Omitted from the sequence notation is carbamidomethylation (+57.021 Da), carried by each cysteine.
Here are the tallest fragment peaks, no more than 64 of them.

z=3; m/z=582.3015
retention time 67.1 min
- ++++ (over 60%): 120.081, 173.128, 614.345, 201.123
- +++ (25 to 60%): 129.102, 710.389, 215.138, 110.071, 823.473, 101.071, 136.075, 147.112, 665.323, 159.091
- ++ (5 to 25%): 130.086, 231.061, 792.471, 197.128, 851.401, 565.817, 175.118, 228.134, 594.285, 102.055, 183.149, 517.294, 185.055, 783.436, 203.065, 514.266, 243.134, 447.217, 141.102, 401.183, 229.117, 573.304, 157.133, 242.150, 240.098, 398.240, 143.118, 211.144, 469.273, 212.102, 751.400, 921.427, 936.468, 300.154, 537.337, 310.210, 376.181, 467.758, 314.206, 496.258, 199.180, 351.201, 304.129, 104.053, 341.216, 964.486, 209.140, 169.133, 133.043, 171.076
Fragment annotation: [(147.112, "y1"), (351.201, "y3"), (783.436, "y7"), (517.294, "y9(2+)"), (565.817, "y10(2+)"), (614.345, "y11(2+)"), (231.061, "b2"), (129.102, "y1-H2O"), (130.086, "y1-NH3"), (203.065, "a2"), (110.071, "imm. H"), (120.081, "imm. F")]
Rank 1: DDSTVPPHLTAFIGFK
Confidence: 90%
Chemical formula: C81H121N19O24
Calculated monoisotopic mass: 1743.8832 Da
Precursor error: -0.3 ppm
Explained intensity: 31%
Bonds covered: 7 of 15
From protein: 60S ribosomal protein L3-like (LOC116289539, A0A6P8HIE7)
Protein positions: 35-50
Observed mass: 1743.883 Da
Order not fixed by the main ion series: S3-V5, H8-L9, T10-I13, G14-F15

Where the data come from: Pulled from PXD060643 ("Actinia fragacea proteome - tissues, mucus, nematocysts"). The sample material stems from Actinia fragacea. The sample was digested using trypsin. Measured on Q Exactive HF.